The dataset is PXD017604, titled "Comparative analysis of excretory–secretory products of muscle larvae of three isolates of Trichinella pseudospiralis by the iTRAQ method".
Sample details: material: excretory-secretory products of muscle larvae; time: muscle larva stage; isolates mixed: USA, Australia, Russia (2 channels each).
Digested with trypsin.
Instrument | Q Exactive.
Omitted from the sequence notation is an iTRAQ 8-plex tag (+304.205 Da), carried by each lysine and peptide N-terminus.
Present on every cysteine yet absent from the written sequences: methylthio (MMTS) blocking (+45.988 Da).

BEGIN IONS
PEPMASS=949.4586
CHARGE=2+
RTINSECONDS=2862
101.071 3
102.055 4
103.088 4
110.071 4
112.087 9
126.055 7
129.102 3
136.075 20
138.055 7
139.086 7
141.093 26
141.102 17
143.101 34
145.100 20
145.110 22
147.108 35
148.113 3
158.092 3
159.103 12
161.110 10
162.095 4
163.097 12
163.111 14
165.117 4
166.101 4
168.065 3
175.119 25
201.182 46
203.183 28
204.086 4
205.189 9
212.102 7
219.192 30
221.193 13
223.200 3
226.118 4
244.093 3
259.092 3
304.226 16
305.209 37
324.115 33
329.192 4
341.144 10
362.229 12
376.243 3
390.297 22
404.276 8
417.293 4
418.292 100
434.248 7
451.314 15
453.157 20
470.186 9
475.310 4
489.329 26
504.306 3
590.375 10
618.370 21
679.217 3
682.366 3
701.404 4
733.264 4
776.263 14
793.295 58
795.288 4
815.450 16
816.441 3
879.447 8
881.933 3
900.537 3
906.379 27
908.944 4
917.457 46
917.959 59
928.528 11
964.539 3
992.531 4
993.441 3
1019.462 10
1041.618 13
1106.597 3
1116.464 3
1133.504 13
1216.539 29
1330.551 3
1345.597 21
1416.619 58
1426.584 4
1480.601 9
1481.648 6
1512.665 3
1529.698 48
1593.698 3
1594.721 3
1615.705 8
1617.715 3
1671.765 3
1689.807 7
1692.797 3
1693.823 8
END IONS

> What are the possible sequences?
{"IAEM[Oxidation]NILPNEECR": 0.99}

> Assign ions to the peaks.
imm(E) = 102.06, imm(R-NH3) = 112.09, y1-NH3 = 158.09, y1 = 175.12, y2 = 324.12, int. PNE = 341.14, a1 = 390.30, b1 = 418.29, y3 = 453.16, int. PNEE = 470.19, b2 = 489.33, a3 = 590.38, b3 = 618.37, y5-NH3 = 679.22, y6-NH3 = 776.26, y6 = 793.30, b5-CH4SO = 815.45, b5 = 879.45, y7 = 906.38, prec-CH4SO^2 = 917.46, prec-CH4SO^2 M+1 = 917.96, a6 = 964.54, b6 = 992.53, y8 = 1019.46, b7-CH4SO = 1041.62, y9 = 1133.50, y10-CH4SO = 1216.54, y12-CH4SO = 1416.62

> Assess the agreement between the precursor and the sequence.
m/z calculated: 949.4598. Resulting error: -1.3 ppm.

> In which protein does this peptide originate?
Chymotrypsin-like elastase family member 1 (CELA1, A0A0V1G1I2), residues 645 to 657.

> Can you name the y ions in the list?
y1, y2, y3, y6, y7, y8 and y9.

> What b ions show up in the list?
b1, b2, b3, b5 and b6.